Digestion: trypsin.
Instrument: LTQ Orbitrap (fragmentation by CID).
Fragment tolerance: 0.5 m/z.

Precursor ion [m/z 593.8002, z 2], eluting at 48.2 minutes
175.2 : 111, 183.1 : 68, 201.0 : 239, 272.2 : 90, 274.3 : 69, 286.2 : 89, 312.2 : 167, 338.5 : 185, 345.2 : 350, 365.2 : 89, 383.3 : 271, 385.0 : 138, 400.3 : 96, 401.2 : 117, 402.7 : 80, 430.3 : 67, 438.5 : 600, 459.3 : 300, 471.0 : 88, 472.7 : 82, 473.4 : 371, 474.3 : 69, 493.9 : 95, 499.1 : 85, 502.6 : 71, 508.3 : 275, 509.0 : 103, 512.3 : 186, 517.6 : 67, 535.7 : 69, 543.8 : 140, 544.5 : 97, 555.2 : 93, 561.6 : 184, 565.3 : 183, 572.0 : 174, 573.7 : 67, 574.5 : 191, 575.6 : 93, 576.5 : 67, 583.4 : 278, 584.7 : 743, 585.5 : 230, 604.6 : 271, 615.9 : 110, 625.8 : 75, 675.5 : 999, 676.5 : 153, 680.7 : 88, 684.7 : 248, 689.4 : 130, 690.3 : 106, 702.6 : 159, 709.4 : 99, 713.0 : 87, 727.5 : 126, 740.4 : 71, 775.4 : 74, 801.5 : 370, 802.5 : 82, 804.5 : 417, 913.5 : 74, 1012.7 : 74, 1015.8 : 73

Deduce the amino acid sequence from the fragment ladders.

The neutral mass calculated from the precursor m/z 593.8002 and charge 2+ is 1185.586 Da.

In the y series, reading runs from the C-terminus and begins at water plus a proton (19.018):
y1 175.2: +156.2 = R
y2 274.3: +99.1 = V
y3 345.2: +70.9 = A
y4 473.4: +128.2 = K/Q
y5 604.6: +131.2 = M
y6 675.5: +70.9 = A
y7 804.5: +129.0 = E
Subtract the last y ion from the whole peptide (MH+): 382.1 = a gap of unknown composition

b series, read from the N-terminus, starting from a proton (1.007):
b? 183.1: +182.1 = a gap of unknown composition
b? 312.2: +129.1 = E
b? 383.3: +71.1 = A
b? 512.3: +129.0 = E
b? 583.4: +71.1 = A
b? 913.5: +330.1 = a gap of unknown composition
b? 1012.7: +99.2 = V
Gap between the last b ion and the whole peptide (MH+, less water): 155.9 = R

Putting the steps together: <182.1>EAEAM(K/Q)AVR. This is not a full sequence.

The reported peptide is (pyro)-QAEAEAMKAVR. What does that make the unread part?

Gap 182.1 -> (pyro)-QA (182.069)
Its calculated mass is 1185.581 Da, and the precursor gives 1185.586.

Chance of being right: 99%
Annotation:
y(1)	175.2
b(2)	183.1
y(2)	274.3
b(3)	312.2
y(6)^2+	338.5
y(3)	345.2
b(4)-H2O	365.2
b(4)	383.3
y(7)^2+	402.7
y(8)^2+	438.5
y(4)	473.4
y(4) 13C	474.3
b(5)	512.3
b(6)-H2O	565.3
b(6)	583.4
precursor-H2O^2+	584.7
y(5)	604.6
y(6)	675.5
y(6) 13C	676.5
y(7)	804.5
b(9)	913.5
b(10)	1012.7